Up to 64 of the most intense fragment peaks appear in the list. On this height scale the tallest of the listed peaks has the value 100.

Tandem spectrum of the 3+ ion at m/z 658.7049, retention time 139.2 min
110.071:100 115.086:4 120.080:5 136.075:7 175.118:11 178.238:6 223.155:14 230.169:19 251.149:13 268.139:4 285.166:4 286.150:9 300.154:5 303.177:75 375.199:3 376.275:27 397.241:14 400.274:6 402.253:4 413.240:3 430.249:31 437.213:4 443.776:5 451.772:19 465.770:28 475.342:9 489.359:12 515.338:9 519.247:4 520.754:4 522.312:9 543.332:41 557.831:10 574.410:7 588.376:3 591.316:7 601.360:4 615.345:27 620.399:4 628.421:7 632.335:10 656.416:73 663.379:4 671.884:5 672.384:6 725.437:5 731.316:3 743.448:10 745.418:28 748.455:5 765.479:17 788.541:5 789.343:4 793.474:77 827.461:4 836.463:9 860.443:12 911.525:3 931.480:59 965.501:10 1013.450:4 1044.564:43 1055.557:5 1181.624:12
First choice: [TMT6plex]-AEIIHHLADLLTDQR (prob. 99%)
Mods: a TMT 6/10/11-plex tag on the N-terminus | Molecular formula: C84[13C]4H145N24[15N]O26 | Mass error: +1.6 ppm | Matched intensity: 81% | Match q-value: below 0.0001 | From protein: Delta-1-pyrroline-5-carboxylate synthase (ALDH18A1, A0ABI7WVH9) | Protein positions: 388-402 | Precursor neutral mass: 1973.093 Da
Matched peaks: 110.071: immonium H; 793.474: b(5)+; 303.177: y(2)+; 656.416: b(4)+; 931.480: y(8)+; 1044.564: y(9)+; 543.332: b(3)+; 430.249: b(2)+; 745.418: y(6)+; 465.770: b(6)++; 615.345: b(9)++; 230.169: whole tag; 765.479: a(5)+; 397.241: b(5)++; 223.155: IH-CO internal; 251.149: IH internal; 860.443: y(7)+; 1181.624: y(10)+; 175.118: y(1)+; 632.335: y(5)+; 557.831: b(8)++; 286.150: y(2)-NH3+; 522.312: b(7)++; 515.338: a(3)+; 836.463: b(13)++; 591.316: y(10)++; 628.421: a(4)+; 672.384: b(10)++ isotope; 300.154: LAD internal; 671.884: b(10)++; 402.253: a(2)+; 437.213: HLAD internal; 285.166: y(2)-H2O+; 519.247: y(4)+; 827.461: b(13)-H2O++; 413.240: LADL internal

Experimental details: The sample was sourced from Felis catus. Sample details: material: kidney cortex. Cleaved with trypsin. Data acquired on Orbitrap Fusion Lumos.